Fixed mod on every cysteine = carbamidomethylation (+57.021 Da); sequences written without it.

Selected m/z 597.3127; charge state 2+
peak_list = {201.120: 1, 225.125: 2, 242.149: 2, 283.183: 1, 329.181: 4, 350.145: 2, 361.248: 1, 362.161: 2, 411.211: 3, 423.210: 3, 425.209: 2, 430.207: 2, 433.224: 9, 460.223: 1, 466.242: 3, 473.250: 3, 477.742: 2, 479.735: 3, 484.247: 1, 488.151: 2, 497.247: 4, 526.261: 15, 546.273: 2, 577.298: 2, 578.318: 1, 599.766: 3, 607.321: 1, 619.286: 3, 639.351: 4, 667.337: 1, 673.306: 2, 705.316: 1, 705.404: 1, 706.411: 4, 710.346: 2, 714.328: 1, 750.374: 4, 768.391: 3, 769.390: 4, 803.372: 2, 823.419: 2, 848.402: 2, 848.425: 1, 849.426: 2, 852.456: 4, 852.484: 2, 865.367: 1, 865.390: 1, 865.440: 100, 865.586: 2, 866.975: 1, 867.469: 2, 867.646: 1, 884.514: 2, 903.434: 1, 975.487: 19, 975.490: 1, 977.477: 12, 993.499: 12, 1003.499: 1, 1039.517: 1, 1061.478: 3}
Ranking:
  SLQPELTYSR, probability 0.70
  SLQPEITYSR, probability 0.30
Neutral mass: 1192.611 Da
Explained peaks for the leading candidate: b2 (201.120), internal LQ (242.149), b3 (329.181), y3 (425.209), y7^2+ (433.224), y8^2+ (497.247), y4 (526.261), y5 (639.351), y6-H2O (750.374), y6 (768.391), y7-NH3 (848.425), y7 (865.440), y8-H2O (975.490), y8 (993.499)

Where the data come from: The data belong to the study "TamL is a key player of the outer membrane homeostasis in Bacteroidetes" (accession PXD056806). The sample was taken from Flavobacterium johnsoniae. Sample conditions: medium: CYE medium. Protease: trypsin. MS/MS acquired on timsTOF Pro.